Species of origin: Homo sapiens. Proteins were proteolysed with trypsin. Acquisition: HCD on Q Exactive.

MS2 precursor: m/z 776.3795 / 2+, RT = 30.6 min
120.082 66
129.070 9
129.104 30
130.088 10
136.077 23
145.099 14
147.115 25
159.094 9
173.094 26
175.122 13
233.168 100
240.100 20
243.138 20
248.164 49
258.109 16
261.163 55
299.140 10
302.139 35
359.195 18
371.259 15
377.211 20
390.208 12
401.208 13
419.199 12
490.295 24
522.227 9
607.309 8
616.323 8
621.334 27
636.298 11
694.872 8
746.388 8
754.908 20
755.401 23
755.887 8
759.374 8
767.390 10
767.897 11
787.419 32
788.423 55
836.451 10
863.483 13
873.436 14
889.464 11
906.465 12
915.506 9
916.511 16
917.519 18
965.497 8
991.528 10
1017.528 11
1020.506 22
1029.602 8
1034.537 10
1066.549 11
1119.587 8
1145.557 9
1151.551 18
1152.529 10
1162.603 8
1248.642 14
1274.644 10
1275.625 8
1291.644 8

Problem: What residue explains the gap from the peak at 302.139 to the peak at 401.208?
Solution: The step is 99.069; valine (V) has residue mass 99.068 and matches it.

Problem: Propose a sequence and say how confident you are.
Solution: TAEVMFC(+57.02)TLNTHK (confidence 0.99)

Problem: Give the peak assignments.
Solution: y1 147.115, y7 873.436, y8 1020.506, y9 1151.551, b2 173.094, b3 302.139, b4 401.208, y1-H2O 129.104, y1-NH3 130.088, a2 145.099, imm. F 120.082

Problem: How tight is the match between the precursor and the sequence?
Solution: Theory gives m/z 776.3683; the error is then +14.4 ppm.

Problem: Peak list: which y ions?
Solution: y1, y7, y8 and y9.

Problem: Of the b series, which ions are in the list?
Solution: b2, b3 and b4.

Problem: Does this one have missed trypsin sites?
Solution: No site was missed.